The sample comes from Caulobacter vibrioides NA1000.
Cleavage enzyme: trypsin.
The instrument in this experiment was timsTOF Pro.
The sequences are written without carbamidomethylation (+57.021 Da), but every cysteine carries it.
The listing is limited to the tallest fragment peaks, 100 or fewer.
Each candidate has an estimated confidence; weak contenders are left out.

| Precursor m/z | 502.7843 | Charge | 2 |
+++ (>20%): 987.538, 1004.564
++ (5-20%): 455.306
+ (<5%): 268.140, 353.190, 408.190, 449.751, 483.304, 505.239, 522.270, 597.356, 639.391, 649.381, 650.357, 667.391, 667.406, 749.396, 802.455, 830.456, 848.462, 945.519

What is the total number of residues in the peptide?
It has 8 residues.

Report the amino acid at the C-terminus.
That is arginine (R).

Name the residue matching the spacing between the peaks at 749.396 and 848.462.
With a residue mass of 99.068, valine (V) matches the gap of 99.066.

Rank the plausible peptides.
RVNIPSYR 99%

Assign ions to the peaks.
353.190 is b3-NH3 | 408.190 is y3-NH3 | 483.304 is b4 | 505.239 is y4-NH3 | 522.270 is y4 | 639.391 is a6 | 649.381 is b6-H2O | 650.357 is b6-NH3 | 667.391 is b6 | 749.396 is y6 | 802.455 is a7 | 830.456 is b7 | 848.462 is y7 | 1004.564 is precursor